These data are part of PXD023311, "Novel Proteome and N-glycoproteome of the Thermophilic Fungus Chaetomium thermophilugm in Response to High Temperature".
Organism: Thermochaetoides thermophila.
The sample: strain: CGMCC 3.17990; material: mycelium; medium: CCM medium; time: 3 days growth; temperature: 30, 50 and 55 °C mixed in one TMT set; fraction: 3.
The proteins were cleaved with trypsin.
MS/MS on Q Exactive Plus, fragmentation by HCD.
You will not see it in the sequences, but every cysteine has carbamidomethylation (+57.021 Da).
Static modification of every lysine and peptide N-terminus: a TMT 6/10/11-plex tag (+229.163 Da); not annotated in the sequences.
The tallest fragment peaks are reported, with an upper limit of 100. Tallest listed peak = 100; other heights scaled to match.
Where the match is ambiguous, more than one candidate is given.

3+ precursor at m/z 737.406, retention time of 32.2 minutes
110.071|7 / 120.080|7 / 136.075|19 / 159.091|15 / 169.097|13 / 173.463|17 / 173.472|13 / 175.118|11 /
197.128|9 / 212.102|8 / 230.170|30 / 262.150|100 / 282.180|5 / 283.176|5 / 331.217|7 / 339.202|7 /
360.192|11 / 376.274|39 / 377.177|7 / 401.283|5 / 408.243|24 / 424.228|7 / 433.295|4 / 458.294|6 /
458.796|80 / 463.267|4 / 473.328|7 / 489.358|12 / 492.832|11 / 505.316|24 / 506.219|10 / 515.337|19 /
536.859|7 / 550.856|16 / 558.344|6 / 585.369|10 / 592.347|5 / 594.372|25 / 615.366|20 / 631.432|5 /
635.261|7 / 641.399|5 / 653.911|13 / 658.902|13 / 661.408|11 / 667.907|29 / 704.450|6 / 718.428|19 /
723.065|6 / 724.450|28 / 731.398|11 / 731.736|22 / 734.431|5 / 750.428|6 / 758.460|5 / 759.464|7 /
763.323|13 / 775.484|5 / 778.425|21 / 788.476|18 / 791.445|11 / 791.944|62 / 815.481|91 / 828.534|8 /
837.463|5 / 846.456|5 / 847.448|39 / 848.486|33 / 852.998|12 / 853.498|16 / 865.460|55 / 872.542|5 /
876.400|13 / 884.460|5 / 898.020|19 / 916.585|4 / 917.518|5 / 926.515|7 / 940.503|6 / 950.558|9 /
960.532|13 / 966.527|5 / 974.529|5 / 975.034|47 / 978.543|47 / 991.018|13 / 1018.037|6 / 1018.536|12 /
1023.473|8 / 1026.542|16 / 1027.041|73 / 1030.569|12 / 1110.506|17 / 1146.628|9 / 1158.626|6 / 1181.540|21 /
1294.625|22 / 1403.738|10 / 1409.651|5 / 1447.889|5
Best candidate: TLKDIASFIQEEDSR
Confidence: 0.99
Formula: C91[13C]8H162N22[15N]2O32 | Calculated mass: 2209.1996 Da | Bond coverage: 13 of 14 | Source protein: 3-isopropylmalate dehydratase (CTHT_0030240, G0S3Q4) | Position in protein: 78-92 | Taxon: Chaetomium thermophilum | Precursor neutral mass: 2209.196 Da | Stretches of unproven order: L2-K3
Peak annotations:
y1: 175.118
y2: 262.150
y3: 377.177
y4: 506.219
y5: 635.261
y6: 763.323
y7: 876.400
y8: 1023.473
y9: 1110.506
y10: 1181.540
y11: 1294.625
y12: 1409.651
y14 2+: 940.503
b1: 331.217
b3 2+: 401.283
b4: 916.585
b4 2+: 458.796
b5 2+: 515.337
b6 2+: 550.856
b7 2+: 594.372
b8 2+: 667.907
b9: 1447.889
b9 2+: 724.450
b10 2+: 788.476
b11 2+: 852.998
b12 2+: 917.518
b13 2+: 975.034
b7-H2O 2+: 585.369
b8-H2O 2+: 658.902
b13-NH3 2+: 966.527
precursor-H2O 3+: 731.398
precursor-NH3 3+: 731.736
imm(F): 120.080
tag ion: 230.170
b11 2+ M+1: 853.498